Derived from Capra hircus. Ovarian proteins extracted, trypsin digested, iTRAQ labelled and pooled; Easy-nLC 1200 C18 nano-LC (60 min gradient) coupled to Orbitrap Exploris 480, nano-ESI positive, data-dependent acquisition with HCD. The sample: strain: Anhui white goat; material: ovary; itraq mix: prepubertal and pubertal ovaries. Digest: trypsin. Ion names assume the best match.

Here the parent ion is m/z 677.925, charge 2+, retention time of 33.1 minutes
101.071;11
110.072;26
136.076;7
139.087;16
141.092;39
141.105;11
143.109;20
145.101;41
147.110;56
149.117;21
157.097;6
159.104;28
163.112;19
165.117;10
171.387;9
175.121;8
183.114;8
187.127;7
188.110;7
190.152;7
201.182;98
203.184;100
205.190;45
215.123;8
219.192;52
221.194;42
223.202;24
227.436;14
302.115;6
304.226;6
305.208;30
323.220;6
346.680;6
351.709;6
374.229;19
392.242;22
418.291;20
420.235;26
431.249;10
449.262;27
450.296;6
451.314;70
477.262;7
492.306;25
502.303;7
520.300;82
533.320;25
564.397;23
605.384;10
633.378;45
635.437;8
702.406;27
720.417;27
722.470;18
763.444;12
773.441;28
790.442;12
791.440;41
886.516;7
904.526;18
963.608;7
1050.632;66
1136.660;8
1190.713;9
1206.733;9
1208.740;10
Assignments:
451.314	y1 +K(itraq8)
564.397	y2 +I
635.437	y3 +A
722.470	y4 +S
963.608	y7 +GAI
392.242	b1 +(itraq8)-S
449.262	b2 +G
520.300	b3 +A
633.378	b4 +I
720.417	b5 +S
791.440	b6 +A
904.526	b7 +I
431.249	b2-H2O
702.406	b5-H2O
773.441	b6-H2O
886.516	b7-H2O
492.306	a3
605.384	a4
305.208	whole tag
Peptide call: (itraq8)-SGAISAIK(itraq8)
Probability correct: 0.99
Theoretical neutral mass: 1353.8441 Da
Matched intensity: 34%
Bond coverage: 7 of 7
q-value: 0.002
Protein: Negative elongation factor E (NELFE, A0A8C2S5X2)
Position in protein: 78-85
Order not shown by the fragments: none